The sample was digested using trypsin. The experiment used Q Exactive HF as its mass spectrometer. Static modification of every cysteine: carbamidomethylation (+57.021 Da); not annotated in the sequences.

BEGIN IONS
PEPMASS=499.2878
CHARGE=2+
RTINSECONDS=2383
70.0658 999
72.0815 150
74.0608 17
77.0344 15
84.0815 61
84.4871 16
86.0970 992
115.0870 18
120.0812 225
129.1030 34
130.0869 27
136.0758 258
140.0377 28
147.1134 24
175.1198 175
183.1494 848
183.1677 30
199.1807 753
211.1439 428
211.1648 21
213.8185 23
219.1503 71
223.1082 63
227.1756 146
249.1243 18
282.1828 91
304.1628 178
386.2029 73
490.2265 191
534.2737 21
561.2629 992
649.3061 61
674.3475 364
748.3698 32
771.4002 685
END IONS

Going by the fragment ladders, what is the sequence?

The precursor's neutral mass is 996.561 Da, given m/z 499.2878 and charge 2+.

y series, read from the C-terminus, beginning at water plus a proton (19.018):
y1 175.1198: +156.1020 = R
y2 304.1628: +129.0430 = E
y ion 490.2265: +186.0637 = a gap that fits W, or A + D, or E + G (order open)
y ion 561.2629: +71.0364 = A
y ion 674.3475: +113.0846 = L/I
y ion 771.4002: +97.0527 = P
Delta mass, final y ion to intact peptide (MH+): 226.17 = perhaps L/I + L/I

What the steps support is <gap 226.17>PLA<gap 186.0637>ER; they leave the rest open. Mass does not tell L from I, so L stands for either.

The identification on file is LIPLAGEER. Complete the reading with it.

226.17 Da is LI, whose residues add up to 226.168.
186.0637 Da is GE, whose residues add up to 186.064.
Calculated mass 996.560 Da; observed 996.561 Da.

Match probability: 99%
Peak assignments:
m/z 70.0658: Imm-P
m/z 86.0970: Imm-L/I
m/z 561.2629: y5
m/z 183.1494: int(IP-CO)
m/z 199.1807: a2
m/z 771.4002: y7
m/z 211.1439: int(IP)
m/z 674.3475: y6
m/z 490.2265: y4
m/z 304.1628: y2
m/z 175.1198: y1
m/z 227.1756: b2
m/z 282.1828: int(PLA)
m/z 386.2029: y7^2